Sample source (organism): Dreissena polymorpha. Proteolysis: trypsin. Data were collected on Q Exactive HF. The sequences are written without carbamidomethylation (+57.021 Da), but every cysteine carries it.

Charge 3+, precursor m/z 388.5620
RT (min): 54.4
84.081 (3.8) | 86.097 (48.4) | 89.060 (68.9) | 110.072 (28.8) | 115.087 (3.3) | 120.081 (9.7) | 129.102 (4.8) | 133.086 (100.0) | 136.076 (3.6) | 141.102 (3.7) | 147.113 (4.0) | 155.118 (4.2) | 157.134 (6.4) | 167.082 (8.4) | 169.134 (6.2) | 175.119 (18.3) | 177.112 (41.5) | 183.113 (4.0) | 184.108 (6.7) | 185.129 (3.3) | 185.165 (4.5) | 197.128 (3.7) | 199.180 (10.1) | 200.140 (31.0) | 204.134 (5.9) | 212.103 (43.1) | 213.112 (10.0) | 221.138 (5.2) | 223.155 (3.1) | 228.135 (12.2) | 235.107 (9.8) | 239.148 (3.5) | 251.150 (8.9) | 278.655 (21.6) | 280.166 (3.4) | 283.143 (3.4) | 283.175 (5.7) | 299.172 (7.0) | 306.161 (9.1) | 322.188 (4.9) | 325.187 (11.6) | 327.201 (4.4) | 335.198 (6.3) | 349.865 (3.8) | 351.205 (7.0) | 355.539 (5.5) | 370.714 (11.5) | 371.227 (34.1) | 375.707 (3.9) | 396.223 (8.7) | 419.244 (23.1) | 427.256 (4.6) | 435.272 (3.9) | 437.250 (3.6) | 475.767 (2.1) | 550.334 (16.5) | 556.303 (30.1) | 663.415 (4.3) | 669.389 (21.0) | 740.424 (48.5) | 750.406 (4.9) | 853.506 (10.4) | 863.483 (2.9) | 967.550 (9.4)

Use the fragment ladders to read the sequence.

Since the precursor at m/z 388.5620 has charge 3+, its neutral mass is 1162.664 Da.

y ladder as read from the C-terminus, with water plus a proton (19.018) as the base:
y1 175.119: +156.101 = R
y2 306.161: +131.042 = M
y3 419.244: +113.083 = L/I
y4 556.303: +137.059 = H
y5 669.389: +113.086 = L/I
y6 740.424: +71.035 = A
y7 853.506: +113.082 = L/I
y8 967.550: +114.044 = N
Between the last y ion and the whole peptide (MH+): 196.12 = maybe P + V; order not shown

So far the sequence reads <196.12>NLALHLMR, with masses in place of the unread parts. L stands for leucine or isoleucine, which have the same mass.

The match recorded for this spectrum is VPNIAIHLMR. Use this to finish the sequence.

- VP: calculated 196.121, observed 196.12
Peptide mass: 1162.664 Da (calculated).

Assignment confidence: 0.99
Annotation: 175.12 (y1); 306.16 (y2); 419.24 (y3); 556.30 (y4); 278.66 (y4++); 669.39 (y5); 335.20 (y5++); 740.42 (y6); 370.71 (y6++); 853.51 (y7); 427.26 (y7++); 967.55 (y8); 355.54 (y9+++); 197.13 (b2); 475.77 (y8-NH3++); 169.13 (a2); 283.18 (a3); 299.17 (int(NIA)); 322.19 (int(AIH)); 325.19 (int(PNI)); 396.22 (int(PNIA)); 435.27 (int(IAIH)); 86.10 (Imm-L/I); 110.07 (Imm-H)